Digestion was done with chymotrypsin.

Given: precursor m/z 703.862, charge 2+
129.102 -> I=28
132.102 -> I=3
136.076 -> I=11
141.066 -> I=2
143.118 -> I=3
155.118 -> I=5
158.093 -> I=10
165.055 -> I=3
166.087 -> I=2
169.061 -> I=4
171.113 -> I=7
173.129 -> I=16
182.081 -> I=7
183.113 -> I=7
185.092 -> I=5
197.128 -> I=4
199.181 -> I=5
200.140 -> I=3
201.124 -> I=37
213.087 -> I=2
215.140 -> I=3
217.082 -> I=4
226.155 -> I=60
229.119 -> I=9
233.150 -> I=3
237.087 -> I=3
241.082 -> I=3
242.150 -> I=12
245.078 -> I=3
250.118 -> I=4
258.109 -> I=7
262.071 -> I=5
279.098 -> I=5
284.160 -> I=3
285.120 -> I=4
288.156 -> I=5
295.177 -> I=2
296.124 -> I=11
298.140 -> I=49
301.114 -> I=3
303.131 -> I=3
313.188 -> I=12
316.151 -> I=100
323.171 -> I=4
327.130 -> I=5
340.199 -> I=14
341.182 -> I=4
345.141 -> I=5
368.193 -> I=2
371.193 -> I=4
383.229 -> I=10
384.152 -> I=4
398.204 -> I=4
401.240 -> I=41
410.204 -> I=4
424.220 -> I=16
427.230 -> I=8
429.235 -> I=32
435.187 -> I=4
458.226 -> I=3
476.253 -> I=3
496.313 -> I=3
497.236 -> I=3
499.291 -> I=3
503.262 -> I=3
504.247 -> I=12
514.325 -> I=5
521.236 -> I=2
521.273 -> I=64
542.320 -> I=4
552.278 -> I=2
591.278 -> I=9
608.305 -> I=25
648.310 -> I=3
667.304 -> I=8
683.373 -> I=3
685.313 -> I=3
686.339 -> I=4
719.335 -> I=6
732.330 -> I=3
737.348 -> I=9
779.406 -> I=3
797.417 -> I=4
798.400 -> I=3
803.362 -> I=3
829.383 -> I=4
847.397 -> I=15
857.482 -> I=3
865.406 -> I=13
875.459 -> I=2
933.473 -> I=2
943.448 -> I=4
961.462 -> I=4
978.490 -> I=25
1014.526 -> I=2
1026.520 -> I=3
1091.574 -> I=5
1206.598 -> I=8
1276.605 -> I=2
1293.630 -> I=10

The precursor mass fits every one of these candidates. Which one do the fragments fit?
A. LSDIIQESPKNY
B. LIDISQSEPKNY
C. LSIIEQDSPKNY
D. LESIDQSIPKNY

(A)

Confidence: 0.99
Ions assigned: 136.076 (immonium Y); 173.129 (a2+); 182.081 (y1+); 183.113 (b2-H2O+); 185.092 (SP internal); 201.124 (b2+); 217.082 (ES internal); 226.155 (PK internal); 229.119 (DI internal); 242.150 (IQ internal); 258.109 (QE internal); 279.098 (y2-NH3+); 288.156 (a3+); 295.177 (SPK-H2O internal); 296.124 (y2+); 298.140 (b3-H2O+); 313.188 (SPK internal); 316.151 (b3+); 327.130 (QES-H2O internal); 340.199 (PKN internal); 345.141 (QES internal); 371.193 (IQE internal); 401.240 (a4+); 424.220 (y3+); 427.230 (SPKN internal); 429.235 (b4+); 458.226 (IQES internal); 503.262 (y4-H2O+); 504.247 (y4-NH3+); 514.325 (a5+); 521.273 (y4+); 542.320 (b5+); 591.278 (y5-NH3+); 608.305 (y5+); 719.335 (y6-H2O+); 737.348 (y6+); 847.397 (y7-H2O+); 865.406 (y7+); 961.462 (y8-NH3+); 978.490 (y8+); 1091.574 (y9+); 1206.598 (y10+); 1276.605 (y11-NH3+); 1293.630 (y11+)